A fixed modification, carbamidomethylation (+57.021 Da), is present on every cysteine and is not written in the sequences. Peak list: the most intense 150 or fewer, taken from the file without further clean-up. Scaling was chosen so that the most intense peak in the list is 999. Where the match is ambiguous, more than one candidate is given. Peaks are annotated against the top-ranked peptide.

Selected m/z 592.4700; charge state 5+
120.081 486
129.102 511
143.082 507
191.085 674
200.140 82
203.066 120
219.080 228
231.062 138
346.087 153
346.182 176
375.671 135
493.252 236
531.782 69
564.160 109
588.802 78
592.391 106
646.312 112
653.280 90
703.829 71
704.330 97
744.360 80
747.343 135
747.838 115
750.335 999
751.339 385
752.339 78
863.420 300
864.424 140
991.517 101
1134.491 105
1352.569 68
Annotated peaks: 750.335 -> y6 | 191.085 -> a2 | 120.081 -> immonium F | 751.339 -> y6 13C | 863.420 -> y7 | 493.252 -> y4 | 219.080 -> b2 | 346.182 -> y3 | 346.087 -> int DDD | 864.424 -> y7 13C | 231.062 -> int DD | 375.671 -> y6++ | 747.343 -> y13++ | 203.066 -> int SD | 747.838 -> y13++ 13C | 646.312 -> y11++ | 564.160 -> b5 | 991.517 -> y8 | 704.330 -> y12++ 13C | 653.280 -> y5 | 200.140 -> int AK | 588.802 -> y10++ | 752.339 -> y6 13C2 | 703.829 -> y12++ | 531.782 -> y9++ | 1352.569 -> b12
Putative peptide: SMDDDFGVVKEEISDDNAKLPCFNGR 0.99
Chemical formula: C124H192N34O46S2
Theoretical neutral mass: 2957.3171 Da
Precursor error: -1.2 ppm
Cleavages seen: 14 of 25
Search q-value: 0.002
Protein: Segment polarity protein dishevelled homolog DVL-3 (DVL3, Q92997)
Measured neutral mass: 2957.314 Da

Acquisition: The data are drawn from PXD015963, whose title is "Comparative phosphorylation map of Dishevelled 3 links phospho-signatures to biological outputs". Species of origin: Homo sapiens. Conditions of this sample: strain: HEK293T; material: cells, anti-FLAG immunoprecipitate (DVL3 gel band); genotype: FLAG-DVL3 overexpression; treatment: PLK1 co-expression; extract: TiO2 phosphopeptide enrichment. Digestion was done with trypsin. Instrument = LTQ Orbitrap Elite; fragmentation = HCD.